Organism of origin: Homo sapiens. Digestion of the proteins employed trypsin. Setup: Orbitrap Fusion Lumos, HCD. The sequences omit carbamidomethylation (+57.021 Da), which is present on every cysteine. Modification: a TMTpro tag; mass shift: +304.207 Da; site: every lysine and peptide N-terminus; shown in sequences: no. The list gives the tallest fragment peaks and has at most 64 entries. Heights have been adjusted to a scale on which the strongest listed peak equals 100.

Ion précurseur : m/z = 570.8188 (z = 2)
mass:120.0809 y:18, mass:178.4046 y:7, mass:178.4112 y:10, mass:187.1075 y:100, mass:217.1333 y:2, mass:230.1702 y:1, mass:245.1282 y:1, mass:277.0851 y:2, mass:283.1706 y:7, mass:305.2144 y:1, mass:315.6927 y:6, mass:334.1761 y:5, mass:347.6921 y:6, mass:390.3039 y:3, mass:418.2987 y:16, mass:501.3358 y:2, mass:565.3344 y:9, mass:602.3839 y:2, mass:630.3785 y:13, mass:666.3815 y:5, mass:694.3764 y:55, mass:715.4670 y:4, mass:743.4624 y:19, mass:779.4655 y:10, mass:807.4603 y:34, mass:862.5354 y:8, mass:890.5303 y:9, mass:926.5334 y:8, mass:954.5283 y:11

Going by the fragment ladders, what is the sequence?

With a charge of 2+, the precursor at m/z 570.8188 amounts to 1139.623 Da as a neutral molecule.

In the b series, reading runs from the N-terminus and begins at a proton (1.007):
b1 418.2987: +417.2914 = L/I with the terminal +304.21
b2 565.3344: +147.0357 = M(+15.99)
b3 694.3764: +129.0420 = E
b4 807.4603: +113.0839 = L/I
b5 954.5283: +147.0680 = F
From the last b ion to the whole peptide (MH+, less water): 168.09 = a mass that would fit A + P

Combined: LM(ox)ELF{168.09}. These steps give only the mass of each gap. L = Leu or Ile.

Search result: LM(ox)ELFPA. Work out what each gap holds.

The gap of 168.09 is PA, calculated 168.090.
The peptide's calculated mass is 1139.622 Da.

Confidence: confident
Peak labels:
187.11 → y2+
334.18 → y3+
418.30 → b1+
565.33 → b2+
694.38 → b3+
807.46 → b4+
954.53 → b5+
501.34 → b2-CH4SO+
630.38 → b3-CH4SO+
743.46 → b4-CH4SO+
890.53 → b5-CH4SO+
390.30 → a1+
666.38 → a3+
779.47 → a4+
926.53 → a5+
217.13 → int(FP-CO)
245.13 → int(FP)
277.09 → int(M(ox)E)
120.08 → immonium F
305.21 → tag ion